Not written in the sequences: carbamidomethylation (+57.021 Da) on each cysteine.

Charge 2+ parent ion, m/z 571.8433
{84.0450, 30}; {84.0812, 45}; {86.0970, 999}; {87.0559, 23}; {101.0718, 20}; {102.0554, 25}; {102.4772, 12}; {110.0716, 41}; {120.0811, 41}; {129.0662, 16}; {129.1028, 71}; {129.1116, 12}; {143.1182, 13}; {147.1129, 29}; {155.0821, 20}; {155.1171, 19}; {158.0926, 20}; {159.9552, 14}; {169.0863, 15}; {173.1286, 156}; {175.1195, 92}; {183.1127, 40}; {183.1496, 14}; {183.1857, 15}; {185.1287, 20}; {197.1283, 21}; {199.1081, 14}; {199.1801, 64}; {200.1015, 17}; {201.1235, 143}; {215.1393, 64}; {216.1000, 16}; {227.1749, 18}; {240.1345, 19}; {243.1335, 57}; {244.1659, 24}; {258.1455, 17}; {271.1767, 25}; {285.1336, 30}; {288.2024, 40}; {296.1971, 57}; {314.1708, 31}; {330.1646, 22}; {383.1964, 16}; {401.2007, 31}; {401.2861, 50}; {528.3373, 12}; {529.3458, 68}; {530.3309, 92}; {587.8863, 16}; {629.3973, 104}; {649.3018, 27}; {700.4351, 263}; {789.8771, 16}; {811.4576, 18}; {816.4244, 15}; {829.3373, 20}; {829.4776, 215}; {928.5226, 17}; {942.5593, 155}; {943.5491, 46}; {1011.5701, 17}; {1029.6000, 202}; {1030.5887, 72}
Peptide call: ISLEAVEILR
How sure: confident, 99%
Elemental formula: C51H91N13O16
Error: +1.2 ppm
From protein: Farnesyl diphosphate synthase (ANACAC_01711, B0MDR8)
Protein positions: 267-276
Species: Anaerostipes caccae
Measured neutral mass: 1141.672 Da
Fragment assignments:
84.05 → imm E-18
86.10 → imm L/I
102.06 → imm E
158.09 → y1-17
173.13 → a2
175.12 → y1
183.11 → b2-18
199.18 → int. IL-28
201.12 → b2
215.14 → int. LE-28
227.17 → int. IL
243.13 → int. LE
271.18 → y2-17
288.20 → y2
296.20 → b3-18
314.17 → int. LEA
330.16 → int. SLE
401.20 → int. SLEA
401.29 → y3
530.33 → y4
629.40 → y5
700.44 → y6
811.46 → y7-18
829.48 → y7
942.56 → y8
1011.57 → y9-18
1029.60 → y9

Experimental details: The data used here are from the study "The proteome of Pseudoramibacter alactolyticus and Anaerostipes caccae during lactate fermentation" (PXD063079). Species listed for the study: Anaerostipes caccae and Pseudoramibacter alactolyticus. Sample conditions: material: cells; time: mid-exponential phase. Digestion enzyme: trypsin. Run on Q Exactive, fragmented with HCD.